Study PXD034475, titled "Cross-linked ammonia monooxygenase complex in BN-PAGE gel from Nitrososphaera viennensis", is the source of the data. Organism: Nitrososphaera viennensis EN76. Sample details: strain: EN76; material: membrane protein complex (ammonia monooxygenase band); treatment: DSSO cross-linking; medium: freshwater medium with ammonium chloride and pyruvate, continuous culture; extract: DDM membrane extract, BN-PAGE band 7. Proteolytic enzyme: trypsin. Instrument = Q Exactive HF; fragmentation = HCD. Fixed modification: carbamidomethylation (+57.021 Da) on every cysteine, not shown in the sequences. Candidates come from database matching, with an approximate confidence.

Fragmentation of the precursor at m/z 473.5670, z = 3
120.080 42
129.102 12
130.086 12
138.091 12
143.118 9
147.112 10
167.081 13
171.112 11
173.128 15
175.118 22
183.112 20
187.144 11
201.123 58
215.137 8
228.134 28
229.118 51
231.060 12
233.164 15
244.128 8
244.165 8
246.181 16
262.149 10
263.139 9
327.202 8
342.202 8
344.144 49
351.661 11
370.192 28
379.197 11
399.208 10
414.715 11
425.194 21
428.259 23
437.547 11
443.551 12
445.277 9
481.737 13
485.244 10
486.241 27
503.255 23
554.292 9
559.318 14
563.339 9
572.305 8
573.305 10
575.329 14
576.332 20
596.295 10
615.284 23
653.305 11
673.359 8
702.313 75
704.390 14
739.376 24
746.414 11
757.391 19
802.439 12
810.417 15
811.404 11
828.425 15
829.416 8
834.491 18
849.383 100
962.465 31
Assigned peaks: 120.080 Imm-F, 175.118 y1, 201.123 a2, 229.118 b2, 231.060 int DD, 262.149 y2, 342.202 int DLL, 344.144 b3, 351.661 y6++, 399.208 y3, 425.194 y7++, 481.737 y8++, 486.241 y4, 615.284 y5, 653.305 y11++, 702.313 y6, 849.383 y7, 962.465 y8
Match: LDDLLFSESHSR 0.99
Modifications: none
Elemental formula: C61H95N17O22
Theoretical neutral mass: 1417.6838 Da
Mass error: -3.2 ppm
Bond coverage: 11 of 11
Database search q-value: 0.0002
From protein: Phosphoribosylformylglycinamidine synthase subunit PurL (purL, A0A060HNR8)
Protein positions: 662-673
Protein's organism: Nitrososphaera viennensis